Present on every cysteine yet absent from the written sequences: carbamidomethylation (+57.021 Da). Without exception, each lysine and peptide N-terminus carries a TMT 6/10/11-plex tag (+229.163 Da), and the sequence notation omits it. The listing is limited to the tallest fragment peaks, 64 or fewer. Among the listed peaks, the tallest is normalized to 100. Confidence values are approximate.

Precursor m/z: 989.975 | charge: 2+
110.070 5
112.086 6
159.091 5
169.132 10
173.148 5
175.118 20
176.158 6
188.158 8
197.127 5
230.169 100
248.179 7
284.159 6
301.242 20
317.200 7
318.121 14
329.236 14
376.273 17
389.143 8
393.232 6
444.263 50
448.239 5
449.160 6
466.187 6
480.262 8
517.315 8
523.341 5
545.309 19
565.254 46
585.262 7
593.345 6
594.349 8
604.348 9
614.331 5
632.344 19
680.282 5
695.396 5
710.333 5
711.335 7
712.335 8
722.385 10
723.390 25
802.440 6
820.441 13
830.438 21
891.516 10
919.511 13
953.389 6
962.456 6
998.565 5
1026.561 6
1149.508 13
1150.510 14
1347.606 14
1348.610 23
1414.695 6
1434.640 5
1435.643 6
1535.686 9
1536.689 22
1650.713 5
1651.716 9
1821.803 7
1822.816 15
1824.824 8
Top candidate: VDTSPTPVSWDVMCR (very strong)
PTMs: only the fixed ones
Molecular formula: C82[13C]4H136N21[15N]O27S2
Monoisotopic mass: 1977.9491 Da
Backbone bonds with an ion: 10 of 14
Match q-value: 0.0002
Measured neutral mass: 1977.935 Da
Residues the ladder does not order: P5-T6, P7-V8, S9-W10, M13-C14
Peaks accounted for: {"Imm-R-17": 112.086, "Imm-W": 159.091, "PV-28 internal": 169.132, "y1": 175.118, "PV internal": 197.127, "tag ion": 230.169, "PVS internal": 284.159, "a1": 301.242, "y2-17": 318.121, "b1": 329.236, "SWD internal": 389.143, "b2": 444.263, "y3-17": 449.160, "y3": 466.187, "a3": 517.315, "b3": 545.309, "y4": 565.254, "PVSWD internal": 585.262, "a4": 604.348, "b4-18": 614.331, "b4": 632.344, "y5": 680.282, "a6": 802.440, "b6": 830.438, "y7": 953.389, "a8": 998.565, "b8": 1026.561, "y9": 1149.508, "y9+i": 1150.510, "y11": 1347.606, "b11": 1414.695, "y12": 1434.640, "y12+i": 1435.643, "y13": 1535.686, "y14": 1650.713, "y14+i": 1651.716}

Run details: Enzyme used for proteolysis: trypsin. Peptides were fragmented with HCD.